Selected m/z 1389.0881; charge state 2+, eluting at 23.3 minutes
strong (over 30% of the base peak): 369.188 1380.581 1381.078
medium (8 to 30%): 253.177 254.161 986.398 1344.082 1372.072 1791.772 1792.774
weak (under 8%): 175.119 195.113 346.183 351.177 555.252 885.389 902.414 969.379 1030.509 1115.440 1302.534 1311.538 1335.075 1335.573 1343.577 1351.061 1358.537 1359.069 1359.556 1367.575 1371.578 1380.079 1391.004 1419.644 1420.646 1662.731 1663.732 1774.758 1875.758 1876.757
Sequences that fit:
1. RPDGEGC[+57.0215]VDENEC[+57.0215]QTKPGIC[+57.0215]ENGR, probability 0.90
Mods: carbamidomethylation on C7, carbamidomethylation on C13 and carbamidomethylation on C20
Chemical formula: C107H173N37O44S3
Monoisotopic mass: 2776.1599 Da
Mass error: +0.6 ppm
Intensity explained: 82%
Cleavages seen: 10 of 23
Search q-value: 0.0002
Protein match: Fibrillin-1 (FBN1, P35555)
Organism: Homo sapiens
Order taken from the database: R1-P2, G4-E5, G6-D9, N11-E12, C13-T15, P17-E21, N22-G23
Ion assignments: 175.119: y1, 254.161: b2, 346.183: y3, 351.177: b3-H2O, 369.188: b3, 555.252: b5, 885.389: y8-NH3, 902.414: y8, 969.379: b9-NH3, 986.398: b9, 1030.509: y9, 1115.440: b10, 1302.534: y23-NH3^2, 1358.537: b12, 1380.079: prec-H2O^2, 1380.581: prec-NH3^2, 1381.078: prec-NH3^2 iso1, 1419.644: y12, 1420.646: y12 iso1, 1662.731: y14, 1663.732: y14 iso1, 1774.758: y15-NH3, 1791.772: y15, 1792.774: y15 iso1, 1875.758: b16, 1876.757: b16 iso1

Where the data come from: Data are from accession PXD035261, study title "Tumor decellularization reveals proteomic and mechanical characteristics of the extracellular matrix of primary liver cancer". Sample: Homo sapiens. The digesting enzyme was trypsin. Data were collected with HCD fragmentation on Orbitrap Fusion Lumos.